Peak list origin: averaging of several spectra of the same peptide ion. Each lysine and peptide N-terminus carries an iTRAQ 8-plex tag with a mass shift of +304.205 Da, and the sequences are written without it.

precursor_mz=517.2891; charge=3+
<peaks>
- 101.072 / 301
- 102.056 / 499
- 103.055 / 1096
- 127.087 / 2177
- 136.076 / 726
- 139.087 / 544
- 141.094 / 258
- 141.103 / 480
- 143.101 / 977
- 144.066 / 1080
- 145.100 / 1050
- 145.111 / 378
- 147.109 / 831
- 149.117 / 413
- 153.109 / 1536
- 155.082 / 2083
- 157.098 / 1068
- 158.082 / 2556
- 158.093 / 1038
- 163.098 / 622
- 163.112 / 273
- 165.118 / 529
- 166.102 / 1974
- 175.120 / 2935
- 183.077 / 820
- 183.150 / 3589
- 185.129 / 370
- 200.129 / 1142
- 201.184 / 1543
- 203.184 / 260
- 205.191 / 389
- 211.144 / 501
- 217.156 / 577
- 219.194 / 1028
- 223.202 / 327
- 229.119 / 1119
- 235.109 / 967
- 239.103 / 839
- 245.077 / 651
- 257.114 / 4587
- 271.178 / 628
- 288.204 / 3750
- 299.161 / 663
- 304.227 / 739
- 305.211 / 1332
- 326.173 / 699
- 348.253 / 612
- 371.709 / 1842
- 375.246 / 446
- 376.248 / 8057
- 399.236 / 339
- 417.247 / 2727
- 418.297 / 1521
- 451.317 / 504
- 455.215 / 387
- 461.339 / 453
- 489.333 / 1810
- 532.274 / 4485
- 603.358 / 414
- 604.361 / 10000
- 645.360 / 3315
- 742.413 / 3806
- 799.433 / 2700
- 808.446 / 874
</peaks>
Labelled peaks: 175.120 y(1)+ +R | 288.204 y(2)+ +L | 417.247 y(3)+ +E | 532.274 y(4)+ +D | 645.360 y(5)+ +I | 742.413 y(6)+ +P | 371.709 y(6)++ | 799.433 y(7)+ +G | 376.248 b(1)+ +A | 489.333 b(2)+ +L | 604.361 b(3)+ +D | 808.446 b(5)+ +FG | 158.093 y(1)-NH3+ | 271.178 y(2)-NH3+ | 399.236 y(3)-H2O+ | 348.253 a(1)+ | 461.339 a(2)+ | 127.087 GP-CO internal | 155.082 GP internal | 183.150 PI-CO internal | 211.144 PI internal | 229.119 LD internal | 245.077 DE internal | 326.173 PID internal | 455.215 PIDE internal | 102.056 immonium E | 305.211 intact tag
Peptide: ALDFGPIDELR
How sure: near certain
PTMs: only the fixed ones; Formula: C63[13C]7H112N17[15N]O21; Calculated monoisotopic mass: 1548.8455 Da; Share of listed intensity explained: 65%; Cleavages seen: 10 of 10; Protein: Anaerobic dimethyl sulfoxide reductase chain B (dmsB, P18776); Taxon: Escherichia coli

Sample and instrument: The sample derives from Escherichia coli. Ion dissociation was performed by HCD.